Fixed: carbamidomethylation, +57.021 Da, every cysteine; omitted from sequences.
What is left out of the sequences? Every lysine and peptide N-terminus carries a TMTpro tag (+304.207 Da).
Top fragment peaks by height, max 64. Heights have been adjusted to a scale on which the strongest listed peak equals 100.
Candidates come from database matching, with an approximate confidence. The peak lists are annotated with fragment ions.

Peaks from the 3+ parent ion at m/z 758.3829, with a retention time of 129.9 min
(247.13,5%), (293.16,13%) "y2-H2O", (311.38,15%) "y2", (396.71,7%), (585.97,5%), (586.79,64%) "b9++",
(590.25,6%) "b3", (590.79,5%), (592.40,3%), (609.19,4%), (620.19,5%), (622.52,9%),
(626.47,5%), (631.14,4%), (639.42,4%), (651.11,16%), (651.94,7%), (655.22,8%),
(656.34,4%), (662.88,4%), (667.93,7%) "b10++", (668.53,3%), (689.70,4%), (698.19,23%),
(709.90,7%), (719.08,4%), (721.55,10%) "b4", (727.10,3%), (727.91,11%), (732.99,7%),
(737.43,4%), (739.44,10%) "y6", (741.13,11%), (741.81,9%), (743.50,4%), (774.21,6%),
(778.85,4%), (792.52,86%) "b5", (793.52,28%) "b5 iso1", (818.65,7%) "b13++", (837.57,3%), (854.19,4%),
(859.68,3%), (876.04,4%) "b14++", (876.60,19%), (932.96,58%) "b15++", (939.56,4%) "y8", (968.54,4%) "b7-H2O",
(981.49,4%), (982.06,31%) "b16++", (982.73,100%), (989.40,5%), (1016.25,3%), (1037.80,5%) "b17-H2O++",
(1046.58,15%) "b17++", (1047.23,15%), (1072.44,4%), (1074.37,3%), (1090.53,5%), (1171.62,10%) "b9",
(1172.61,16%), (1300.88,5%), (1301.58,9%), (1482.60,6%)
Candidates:
#1 VGEMAPPNAYTVTDLVEY: 90%
Mods: only the fixed ones
Chemical formula: C96[13C]7H158N20[15N]2O33S
Matched intensity: 49%
Backbone bonds with an ion: 11 of 17
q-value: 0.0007
Protein: Dolichyl-diphosphooligosaccharide--protein glycosyltransferase 48 kDa subunit (Ddost, O54734)
Neutral mass: 2272.127 Da
Peptide ends: one end was not made by the enzyme
Residues whose order the peaks leave open: V1-E3, P6-A9, T11-V12

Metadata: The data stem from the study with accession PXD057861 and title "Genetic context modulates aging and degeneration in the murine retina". Derived from Mus musculus. Sample conditions: material: retina; mixed conditions: nine mouse strains at 4, 12 and 18 months, both sexes, plus pooled carrier channel. Digestion of the proteins employed trypsin. Acquired on Orbitrap Eclipse with CID. Fragment m/z values are accurate only to about 0.5.